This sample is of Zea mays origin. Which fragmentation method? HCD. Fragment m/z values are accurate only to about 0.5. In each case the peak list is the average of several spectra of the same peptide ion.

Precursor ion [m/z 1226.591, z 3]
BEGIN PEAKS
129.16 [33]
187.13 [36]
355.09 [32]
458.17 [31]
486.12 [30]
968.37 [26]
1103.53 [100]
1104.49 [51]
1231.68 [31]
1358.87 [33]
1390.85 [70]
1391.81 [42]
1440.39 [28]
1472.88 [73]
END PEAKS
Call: VWAETFYAMAENN[+0.9840]VM[+15.9949]FEGILLKPSM[+15.9949]VTPGAEAK (0.30) / VWAETFYAM[+15.9949]AENN[+0.9840]VMFEGILLKPSM[+15.9949]VTPGAEAK (0.15) / VWAETFYAM[+15.9949]AEN[+0.9840]NVMFEGILLKPSM[+15.9949]VTPGAEAK (0.15) / another sequence or form (0.40)
Positional isomers that this scan does not fully resolve.
Annotated peaks, taking the likeliest candidate:
1103.53 y11
1231.68 y12
1390.85 y26^2
1472.88 y27^2
486.12 b4
968.37 b8
129.16 y1-H2O
458.17 y5-NH3 or a4
1104.49 y11 isotope